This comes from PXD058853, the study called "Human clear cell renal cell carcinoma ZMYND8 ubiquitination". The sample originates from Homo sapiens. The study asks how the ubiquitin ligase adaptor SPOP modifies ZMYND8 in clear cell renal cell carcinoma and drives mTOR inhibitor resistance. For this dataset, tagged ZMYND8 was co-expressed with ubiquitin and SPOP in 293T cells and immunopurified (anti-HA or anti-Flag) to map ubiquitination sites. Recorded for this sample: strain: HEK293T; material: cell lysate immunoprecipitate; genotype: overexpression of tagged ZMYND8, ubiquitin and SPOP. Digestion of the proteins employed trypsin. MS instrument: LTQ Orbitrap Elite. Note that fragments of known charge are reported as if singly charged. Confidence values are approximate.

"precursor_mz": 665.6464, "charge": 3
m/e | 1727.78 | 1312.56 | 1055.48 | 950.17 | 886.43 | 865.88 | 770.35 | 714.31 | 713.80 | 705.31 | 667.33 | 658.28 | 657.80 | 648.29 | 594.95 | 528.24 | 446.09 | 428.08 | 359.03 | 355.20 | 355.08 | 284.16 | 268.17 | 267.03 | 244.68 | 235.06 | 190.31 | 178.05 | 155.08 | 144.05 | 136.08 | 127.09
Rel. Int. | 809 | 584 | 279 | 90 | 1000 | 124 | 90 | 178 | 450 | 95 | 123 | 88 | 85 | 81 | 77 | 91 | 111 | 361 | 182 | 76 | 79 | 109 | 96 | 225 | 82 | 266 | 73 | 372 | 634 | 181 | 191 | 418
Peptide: GPISTINPC[Carbamidomethyl]PPC[Carbamidomethyl]KEC[Carbamidomethyl]HK
Confidence: fairly confident, 90%
Precursor error: +0.1 ppm
Explained intensity: 46%
Backbone bonds with an ion: 7 of 16
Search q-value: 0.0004
Termini: one end was not made by the enzyme
Residues the ladder does not order: G1-P2, P8-C9, P10-K17
Interpreted peaks: a2 127.09 | b2 155.08 | b3 268.17 | b4 355.20 | y8^2 528.24 | y11^2 713.80 | y12^2 770.35 | y8 1055.48 | y10 1312.56 | y14 1727.78